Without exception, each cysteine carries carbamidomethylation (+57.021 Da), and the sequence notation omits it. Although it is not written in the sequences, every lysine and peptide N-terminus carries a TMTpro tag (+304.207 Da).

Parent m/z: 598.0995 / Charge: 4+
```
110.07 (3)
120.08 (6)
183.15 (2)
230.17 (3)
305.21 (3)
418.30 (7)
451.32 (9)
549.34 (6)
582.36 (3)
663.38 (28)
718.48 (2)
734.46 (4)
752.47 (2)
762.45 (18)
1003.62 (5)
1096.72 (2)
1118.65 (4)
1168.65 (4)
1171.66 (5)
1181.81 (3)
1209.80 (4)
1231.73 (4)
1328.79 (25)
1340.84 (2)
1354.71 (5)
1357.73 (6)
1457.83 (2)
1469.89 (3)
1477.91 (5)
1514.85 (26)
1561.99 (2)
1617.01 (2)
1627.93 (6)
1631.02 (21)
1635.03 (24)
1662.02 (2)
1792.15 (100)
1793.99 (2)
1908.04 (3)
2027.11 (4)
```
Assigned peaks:
mz,ion
305.21,intact tag
418.30,b1+
451.32,y1+
549.34,b2+
663.38,b3+
718.48,y4+
734.46,a4+
762.45,b4+
1003.62,y6+
1118.65,y7+
1231.73,y8+
1328.79,y9+
1457.83,y10+
1514.85,y11+
1627.93,y12+
Best candidate: IMNVIGEPIDERGPIK (99%)
Modifications: only the fixed ones | Elemental formula: C94[13C]14H183N23[15N]4O30S | Calculated monoisotopic mass: 2388.3696 Da | Explained intensity: 41% | Bonds covered: 12 of 15 | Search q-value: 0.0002 | Neutral mass: 2388.369 Da | Order taken from the database: E11-R12, G13-I15

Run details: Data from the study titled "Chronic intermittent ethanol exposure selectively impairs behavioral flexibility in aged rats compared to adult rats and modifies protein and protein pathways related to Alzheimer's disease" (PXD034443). Sampled organism(s): Rattus norvegicus. Sample details: material: hippocampus; time: aged (70 weeks old at start); tmt mix: ethanol gavage and water gavage rats; fraction: 9. Digestion protease: trypsin. Acquisition instrument: Q Exactive HF.